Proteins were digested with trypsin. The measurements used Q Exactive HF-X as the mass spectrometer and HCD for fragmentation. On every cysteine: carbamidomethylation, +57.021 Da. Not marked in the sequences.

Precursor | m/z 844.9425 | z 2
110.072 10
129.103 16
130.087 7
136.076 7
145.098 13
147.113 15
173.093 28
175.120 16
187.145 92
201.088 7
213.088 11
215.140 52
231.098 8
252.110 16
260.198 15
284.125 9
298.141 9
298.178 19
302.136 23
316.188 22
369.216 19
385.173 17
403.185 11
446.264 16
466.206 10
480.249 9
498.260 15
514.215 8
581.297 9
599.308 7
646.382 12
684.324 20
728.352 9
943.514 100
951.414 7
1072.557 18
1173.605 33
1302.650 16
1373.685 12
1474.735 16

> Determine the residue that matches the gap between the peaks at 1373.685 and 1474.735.
The match is threonine (T): gap 101.050, residue mass 101.048.

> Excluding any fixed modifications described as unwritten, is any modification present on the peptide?
No, nothing to report.

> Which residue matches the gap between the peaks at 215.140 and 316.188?
For a gap of 101.048, the match is threonine (T), with residue mass 101.048.

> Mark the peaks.
y9 943.51, a2 187.15, b2 215.14, y11 1173.61, int TA 173.09, int TAE 302.14, b3 316.19, b4-H2O 369.22, b3-H2O 298.18, y10 1072.56, y1-H2O 129.10, y4 446.26, y14 1474.74, y12 1302.65, y1 147.11, y2 260.20, b5-H2O 498.26, int TA-CO 145.10, y6 646.38, y13 1373.69, int TAET 403.19, int ET-H2O 213.09, int TAE-H2O 284.13, int EPA 298.14, b7-H2O 728.35, int ET 231.10, int AE 201.09, y1-NH3 130.09, b6-H2O 599.31

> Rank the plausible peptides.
{"TITAETEPAETVADLK": "confident, 99%"}

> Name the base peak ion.
Ion y9 is the peak at m/z 943.514: the last 9 residues (PAETVADLK), charge 1+.

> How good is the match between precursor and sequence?
Compared with the calculated m/z (844.9331), the error amounts to +11.1 ppm.

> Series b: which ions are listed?
b2 and b3.

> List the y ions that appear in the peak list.
y1, y2, y4, y6, y9, y10, y11, y12, y13 and y14.